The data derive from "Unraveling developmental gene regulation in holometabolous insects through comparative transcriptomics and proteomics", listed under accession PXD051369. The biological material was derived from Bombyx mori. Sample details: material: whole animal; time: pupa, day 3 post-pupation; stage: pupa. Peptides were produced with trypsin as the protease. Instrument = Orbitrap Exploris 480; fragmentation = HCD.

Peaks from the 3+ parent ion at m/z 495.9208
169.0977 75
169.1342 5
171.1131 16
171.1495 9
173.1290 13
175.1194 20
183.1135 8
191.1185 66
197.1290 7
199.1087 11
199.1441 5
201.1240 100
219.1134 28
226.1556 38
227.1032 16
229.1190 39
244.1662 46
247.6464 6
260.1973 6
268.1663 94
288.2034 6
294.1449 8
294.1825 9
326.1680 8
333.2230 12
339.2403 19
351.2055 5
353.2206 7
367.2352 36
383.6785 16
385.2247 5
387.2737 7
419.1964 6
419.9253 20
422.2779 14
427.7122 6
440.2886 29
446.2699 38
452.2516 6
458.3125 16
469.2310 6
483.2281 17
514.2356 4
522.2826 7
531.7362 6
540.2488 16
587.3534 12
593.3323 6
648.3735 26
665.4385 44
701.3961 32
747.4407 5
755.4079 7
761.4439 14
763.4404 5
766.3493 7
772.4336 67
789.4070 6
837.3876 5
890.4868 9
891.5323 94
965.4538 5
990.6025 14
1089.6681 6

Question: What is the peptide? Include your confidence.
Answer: DLRHEDAQNLFK [99%]

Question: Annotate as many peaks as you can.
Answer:
m/z 201.12: a2
m/z 229.12: b2
m/z 294.18: y2
m/z 326.17: b5++
m/z 383.68: b6++
m/z 385.22: b3
m/z 419.20: b7++
m/z 483.23: b8++
m/z 522.28: b4
m/z 531.74: b9-NH3++
m/z 540.25: b9++
m/z 766.35: b6
m/z 837.39: b7
m/z 965.45: b8
Probably mixed in: VEPAVVPEPKPVPK (3+), giving y2 244.17, y4 440.29, y6 665.44, y8 891.53, y9 990.60, y10 1089.67